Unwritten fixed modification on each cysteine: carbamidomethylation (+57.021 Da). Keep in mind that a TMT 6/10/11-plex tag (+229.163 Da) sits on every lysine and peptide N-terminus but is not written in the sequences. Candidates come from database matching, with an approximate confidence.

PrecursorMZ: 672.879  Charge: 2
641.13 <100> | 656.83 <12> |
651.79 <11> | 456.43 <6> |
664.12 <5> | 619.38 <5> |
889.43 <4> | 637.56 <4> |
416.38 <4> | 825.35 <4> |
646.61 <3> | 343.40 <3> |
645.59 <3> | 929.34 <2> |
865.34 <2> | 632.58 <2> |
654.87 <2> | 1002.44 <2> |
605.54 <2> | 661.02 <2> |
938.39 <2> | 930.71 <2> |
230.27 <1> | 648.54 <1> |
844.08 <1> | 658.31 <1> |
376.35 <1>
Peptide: LLPM[+15.9949]NDQIR
Conf.: high, 90%
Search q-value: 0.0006
From protein: Uracil phosphoribosyltransferase homolog (UPRT, Q96BW1)
Protein positions: 112-120
Order not shown by the fragments: P3-M4, N5-D6, Q7-R9
Marked peaks: 416.38 (y3+) | 645.59 (y5+) | 889.43 (y7+) | 343.40 (b1+) | 456.43 (b2+) | 929.34 (b6+) | 664.12 (parent-H2O++)

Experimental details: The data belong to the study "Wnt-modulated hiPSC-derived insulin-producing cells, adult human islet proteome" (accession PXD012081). Species of origin: Homo sapiens. Experimental condition: run type: fraction series; material: hiPSC-derived pancreatic endocrine cells and adult pancreatic islets (mixed in TMT pool); extract: basic pH reversed-phase peptide fraction. Cleaved with trypsin. The mass spectrometer used was Orbitrap Fusion, with CID as the fragmentation method. Low-resolution MS/MS; allow 0.5 m/z on fragment masses.